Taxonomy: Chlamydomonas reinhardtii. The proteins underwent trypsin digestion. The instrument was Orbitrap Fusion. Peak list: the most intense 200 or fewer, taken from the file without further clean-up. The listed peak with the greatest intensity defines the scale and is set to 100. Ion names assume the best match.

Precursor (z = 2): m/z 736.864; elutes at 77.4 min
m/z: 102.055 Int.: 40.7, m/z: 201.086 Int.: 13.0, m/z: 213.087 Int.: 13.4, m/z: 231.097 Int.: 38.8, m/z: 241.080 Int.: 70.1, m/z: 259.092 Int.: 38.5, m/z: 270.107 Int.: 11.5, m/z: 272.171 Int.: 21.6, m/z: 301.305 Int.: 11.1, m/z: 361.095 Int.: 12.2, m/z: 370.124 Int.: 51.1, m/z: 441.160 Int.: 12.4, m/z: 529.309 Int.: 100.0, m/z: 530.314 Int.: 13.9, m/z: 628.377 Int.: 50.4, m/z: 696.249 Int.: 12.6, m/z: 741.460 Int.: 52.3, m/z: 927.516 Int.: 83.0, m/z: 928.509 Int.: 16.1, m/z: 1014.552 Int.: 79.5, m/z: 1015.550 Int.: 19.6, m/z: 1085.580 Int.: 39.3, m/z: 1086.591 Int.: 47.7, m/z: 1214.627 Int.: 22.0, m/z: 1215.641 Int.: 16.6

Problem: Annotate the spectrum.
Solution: y2 +PR at 272.17, y5 +GSL at 529.31, y6 +V at 628.38, y7 +L at 741.46, y9 +GE at 927.52, y10 +S at 1014.55, y11 +A at 1085.58, y12 +E at 1214.63, b2 +EE at 259.09, b2-H2O at 241.08, b3-H2O at 370.12, b4-H2O at 441.16, a1 at 102.06, a2 at 231.10, internal EA at 201.09, y5+i at 530.31, y10+i at 1015.55, y11+i at 1086.59

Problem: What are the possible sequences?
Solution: EEEASGELVGSLPR, near certain

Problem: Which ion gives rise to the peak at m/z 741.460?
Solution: For m/z 741.460, the assignment is y7: the last 7 residues (LVGSLPR), charge 1+.